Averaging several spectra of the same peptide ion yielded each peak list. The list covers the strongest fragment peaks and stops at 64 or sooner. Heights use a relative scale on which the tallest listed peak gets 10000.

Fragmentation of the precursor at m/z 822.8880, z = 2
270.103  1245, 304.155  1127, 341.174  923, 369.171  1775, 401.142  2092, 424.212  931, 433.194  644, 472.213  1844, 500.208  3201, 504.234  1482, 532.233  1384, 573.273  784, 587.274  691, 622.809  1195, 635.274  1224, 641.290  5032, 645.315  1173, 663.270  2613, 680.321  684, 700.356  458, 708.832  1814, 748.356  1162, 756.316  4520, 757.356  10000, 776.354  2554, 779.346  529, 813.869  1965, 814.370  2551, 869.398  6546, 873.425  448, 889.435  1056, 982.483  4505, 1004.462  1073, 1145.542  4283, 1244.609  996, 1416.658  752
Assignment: MPGDVYILDHAEER, probability 99%
Chemical formula: C71H109N19O24S
Theoretical neutral mass: 1643.7614 Da
Order not shown by the fragments: E13-R14
Peak assignments: 304.155 is y2, 433.194 is y3, 504.234 is y4, 641.290 is y5, 756.316 is y6, 869.398 is y7, 982.483 is y8, 1145.542 is y9, 573.273 is y9^2+, 1244.609 is y10, 622.809 is y10^2+, 680.321 is y11^2+, 1416.658 is y12, 708.832 is y12^2+, 757.356 is y13^2+, 401.142 is b4, 500.208 is b5, 663.270 is b6, 776.354 is b7, 889.435 is b8, 1004.462 is b9, 748.356 is y13-H2O^2+, 472.213 is a5, 635.274 is a6, 813.869 is p-H2O^2+, 814.370 is p-NH3^2+, 270.103 is internal PGD, 369.171 is internal PGDV, 532.233 is internal PGDVY, 645.315 is internal PGDVYI

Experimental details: Taxonomy: Zea mays. Fragmentation type: CID.